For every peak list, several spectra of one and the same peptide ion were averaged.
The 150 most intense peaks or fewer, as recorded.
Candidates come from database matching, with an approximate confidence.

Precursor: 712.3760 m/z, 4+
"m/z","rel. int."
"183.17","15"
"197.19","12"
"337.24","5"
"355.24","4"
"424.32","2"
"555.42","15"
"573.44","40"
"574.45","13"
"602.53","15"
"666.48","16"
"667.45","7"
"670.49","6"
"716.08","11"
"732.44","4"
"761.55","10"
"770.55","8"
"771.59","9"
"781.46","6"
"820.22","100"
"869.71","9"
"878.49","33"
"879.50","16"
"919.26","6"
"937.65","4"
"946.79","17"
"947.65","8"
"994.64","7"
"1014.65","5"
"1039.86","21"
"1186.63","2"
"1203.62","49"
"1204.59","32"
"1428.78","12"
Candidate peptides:
  KTETLPVGEGPVPLPKPEVPDNEFEK (confidence 0.90)
Modifications: none
Bonds covered: 12 of 25
Peak identities: 555.42 = b5-H2O or b11^2+, 573.44 = b5, 574.45 = b5 13C, 602.53 = y10^2+, 666.48 = y5, 667.45 = y5 13C, 670.49 = b6, 771.59 = y13^2+, 781.46 = y6, 820.22 = y14^2+, 869.71 = y15^2+, 878.49 = y7, 879.50 = y7 13C, 946.79 = y17^2+, 994.64 = b10-H2O, 1039.86 = y19^2+, 1186.63 = y10-NH3, 1203.62 = y10, 1204.59 = y10 13C, 1428.78 = y12

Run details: The sample comes from Zea mays. Fragmentation used: HCD. The fragment scans are low resolution (about ±0.5 m/z).